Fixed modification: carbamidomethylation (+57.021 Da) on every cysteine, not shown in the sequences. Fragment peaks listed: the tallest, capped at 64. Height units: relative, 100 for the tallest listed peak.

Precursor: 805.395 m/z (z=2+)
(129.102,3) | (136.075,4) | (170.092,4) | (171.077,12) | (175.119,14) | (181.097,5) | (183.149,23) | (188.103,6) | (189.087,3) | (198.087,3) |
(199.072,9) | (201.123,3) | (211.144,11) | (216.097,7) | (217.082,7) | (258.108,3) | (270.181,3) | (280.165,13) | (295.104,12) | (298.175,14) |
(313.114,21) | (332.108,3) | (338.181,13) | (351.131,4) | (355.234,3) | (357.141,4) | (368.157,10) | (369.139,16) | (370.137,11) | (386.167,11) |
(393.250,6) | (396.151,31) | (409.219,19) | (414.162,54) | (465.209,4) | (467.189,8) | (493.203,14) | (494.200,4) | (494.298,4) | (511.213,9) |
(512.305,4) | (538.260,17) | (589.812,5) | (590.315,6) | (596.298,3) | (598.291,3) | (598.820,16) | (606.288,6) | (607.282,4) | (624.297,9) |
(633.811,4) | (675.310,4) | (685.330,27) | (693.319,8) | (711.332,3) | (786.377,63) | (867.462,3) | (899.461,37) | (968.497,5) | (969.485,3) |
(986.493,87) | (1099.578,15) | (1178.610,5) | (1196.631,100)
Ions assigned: Y immonium 136.075, a2 171.077, y1 175.119, internal PL-CO 183.149, internal NT-CO 188.103, internal NT-H2O 198.087, b2 199.072, internal LS 201.123, internal PL 211.144, internal NT 216.097, internal PLS-H2O 280.165, b3-H2O 295.104, internal PLS 298.175, b3 313.114, y2 338.181, a4 386.167, b4-H2O 396.151, y3 409.219, b4 414.162, b5-H2O 493.203, b5 511.213, internal PLSLT 512.305, y4 538.260, y10-H2O++ 589.812, y10-H2O++ isotope 590.315, y10++ 598.820, b6-H2O 606.288, b6 624.297, y5 685.330, b7-H2O 693.319, b7 711.332, y6 786.377, y7 899.461, y8 986.493, y9 1099.578, y10-H2O 1178.610, y10 1196.631
Candidate peptides:
  [-17.0265]-QSNTPLSLTFEAYR [0.99]
Modifications: cyclisation to pyroglutamate on the N-terminus
Theoretical neutral mass: 1608.7784 Da
Protein: Pleckstrin homology domain-containing family G member 5 (PLEKHG5, O94827)
Residues: 124-137
Protein's organism: Homo sapiens
Neutral mass: 1608.775 Da

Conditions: The biological material was derived from Homo sapiens. Fragmentation by HCD.